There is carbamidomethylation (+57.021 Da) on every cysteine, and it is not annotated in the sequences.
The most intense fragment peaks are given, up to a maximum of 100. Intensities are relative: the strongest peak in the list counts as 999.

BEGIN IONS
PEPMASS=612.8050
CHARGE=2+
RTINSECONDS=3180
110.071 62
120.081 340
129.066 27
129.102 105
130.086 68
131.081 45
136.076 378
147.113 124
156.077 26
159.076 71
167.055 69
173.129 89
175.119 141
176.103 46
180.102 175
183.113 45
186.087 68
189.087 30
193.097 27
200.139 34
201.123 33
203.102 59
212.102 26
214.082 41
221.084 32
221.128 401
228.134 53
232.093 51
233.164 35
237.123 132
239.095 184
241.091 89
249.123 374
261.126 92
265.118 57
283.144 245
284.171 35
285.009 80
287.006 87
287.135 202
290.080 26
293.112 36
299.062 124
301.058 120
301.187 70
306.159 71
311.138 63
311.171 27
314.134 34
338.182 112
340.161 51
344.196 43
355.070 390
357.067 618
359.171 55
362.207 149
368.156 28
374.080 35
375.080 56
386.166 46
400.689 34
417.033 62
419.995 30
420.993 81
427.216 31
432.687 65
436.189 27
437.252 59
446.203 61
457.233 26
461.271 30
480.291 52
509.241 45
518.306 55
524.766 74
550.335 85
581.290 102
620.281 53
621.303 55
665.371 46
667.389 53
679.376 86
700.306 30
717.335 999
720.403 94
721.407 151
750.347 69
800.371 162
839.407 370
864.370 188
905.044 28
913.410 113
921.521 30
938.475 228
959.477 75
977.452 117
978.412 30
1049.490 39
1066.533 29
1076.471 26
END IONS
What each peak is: 175.12 -> y1 +R | 338.18 -> y2 +Y | 437.25 -> y3 +V | 550.34 -> y4 +L | 679.38 -> y5 +E | 839.41 -> y6 +C | 938.48 -> y7 +V | 1066.53 -> y8 +Q | 159.08 -> b2 +TG | 287.14 -> b3 +Q | 524.77 -> y8-H2O++ | 131.08 -> a2 | 136.08 -> immonium Y
Top candidate: TGQVCELVYR
Confidence: high, 99%
Formula: C52H85N15O17S; Mass error: -1.2 ppm; Share of listed intensity explained: 18%; Bond coverage: 8 of 9; Observed mass: 1223.595 Da; Stretches of unproven order: T1-G2
Another precursor seems to contribute: TFIM(ox)PGQEMR (2+, m/z 613.29): 249.12 -> b2 | 306.16 -> y2 | 362.21 -> b3 | 509.24 -> b4 | 620.28 -> y5 | 717.34 -> y6 | 864.37 -> y7 | 977.45 -> y8

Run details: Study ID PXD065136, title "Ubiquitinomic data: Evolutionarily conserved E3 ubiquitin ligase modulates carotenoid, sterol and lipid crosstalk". Species sampled: Phaffia rhodozyma. The proteins underwent trypsin digestion. Spectra were acquired by HCD fragmentation; the instrument was Q Exactive HF-X.